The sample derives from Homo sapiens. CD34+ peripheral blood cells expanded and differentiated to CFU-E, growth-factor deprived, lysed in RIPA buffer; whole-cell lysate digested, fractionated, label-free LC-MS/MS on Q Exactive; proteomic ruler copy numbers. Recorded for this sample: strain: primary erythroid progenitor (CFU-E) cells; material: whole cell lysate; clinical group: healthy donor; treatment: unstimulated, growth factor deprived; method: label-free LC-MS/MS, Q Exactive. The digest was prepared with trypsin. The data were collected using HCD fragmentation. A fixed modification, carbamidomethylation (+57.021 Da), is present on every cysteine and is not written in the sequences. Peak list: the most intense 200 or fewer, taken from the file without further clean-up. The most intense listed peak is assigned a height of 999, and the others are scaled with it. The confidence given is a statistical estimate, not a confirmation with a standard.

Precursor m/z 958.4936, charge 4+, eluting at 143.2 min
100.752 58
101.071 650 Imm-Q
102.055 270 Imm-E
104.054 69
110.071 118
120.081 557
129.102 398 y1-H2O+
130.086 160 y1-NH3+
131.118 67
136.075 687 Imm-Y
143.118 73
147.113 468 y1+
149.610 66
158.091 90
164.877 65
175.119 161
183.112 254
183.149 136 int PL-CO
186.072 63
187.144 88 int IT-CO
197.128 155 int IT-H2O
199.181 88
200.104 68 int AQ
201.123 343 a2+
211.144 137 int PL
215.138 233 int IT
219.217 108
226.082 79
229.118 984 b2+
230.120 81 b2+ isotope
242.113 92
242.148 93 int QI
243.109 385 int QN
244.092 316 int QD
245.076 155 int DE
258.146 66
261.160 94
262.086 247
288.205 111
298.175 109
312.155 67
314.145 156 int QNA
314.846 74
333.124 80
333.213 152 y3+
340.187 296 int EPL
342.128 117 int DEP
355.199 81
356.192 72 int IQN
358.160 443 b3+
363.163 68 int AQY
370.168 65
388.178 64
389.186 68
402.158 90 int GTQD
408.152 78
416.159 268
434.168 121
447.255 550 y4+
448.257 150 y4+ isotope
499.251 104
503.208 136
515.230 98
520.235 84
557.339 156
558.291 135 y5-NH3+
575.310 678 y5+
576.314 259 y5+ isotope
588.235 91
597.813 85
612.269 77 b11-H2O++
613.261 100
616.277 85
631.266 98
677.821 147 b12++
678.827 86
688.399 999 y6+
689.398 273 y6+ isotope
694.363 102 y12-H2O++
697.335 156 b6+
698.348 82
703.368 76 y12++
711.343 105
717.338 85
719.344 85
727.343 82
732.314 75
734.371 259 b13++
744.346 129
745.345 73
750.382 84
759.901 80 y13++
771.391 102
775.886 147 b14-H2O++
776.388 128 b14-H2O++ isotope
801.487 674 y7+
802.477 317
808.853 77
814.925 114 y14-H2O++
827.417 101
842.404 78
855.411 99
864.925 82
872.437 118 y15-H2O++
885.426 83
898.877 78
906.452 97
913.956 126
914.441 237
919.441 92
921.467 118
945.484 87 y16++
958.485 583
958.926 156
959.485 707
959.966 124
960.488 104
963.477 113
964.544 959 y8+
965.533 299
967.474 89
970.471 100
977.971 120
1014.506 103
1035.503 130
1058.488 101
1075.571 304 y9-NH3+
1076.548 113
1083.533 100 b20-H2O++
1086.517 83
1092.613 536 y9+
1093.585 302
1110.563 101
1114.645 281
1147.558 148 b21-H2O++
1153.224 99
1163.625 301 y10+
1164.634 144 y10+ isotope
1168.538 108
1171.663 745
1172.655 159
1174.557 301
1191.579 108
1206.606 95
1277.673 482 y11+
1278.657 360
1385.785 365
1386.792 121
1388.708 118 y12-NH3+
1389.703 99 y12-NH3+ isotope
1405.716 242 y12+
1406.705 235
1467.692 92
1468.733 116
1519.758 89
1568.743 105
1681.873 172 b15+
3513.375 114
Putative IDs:
#1 IDEPLEGSEDRIITITGTQDQIQNAQYLLQNSVK selected as M+1: 85%
#2 anything else: 15%
Chemical formula: C164H269N45O60; Monoisotopic mass: 3828.9381 Da; Share of listed intensity explained: 53%; Species: Homo sapiens; Order taken from the database: I1-D2, P4-E6, G7-I12, T14-I15, T16-T18, Q19-Q21, S32-V33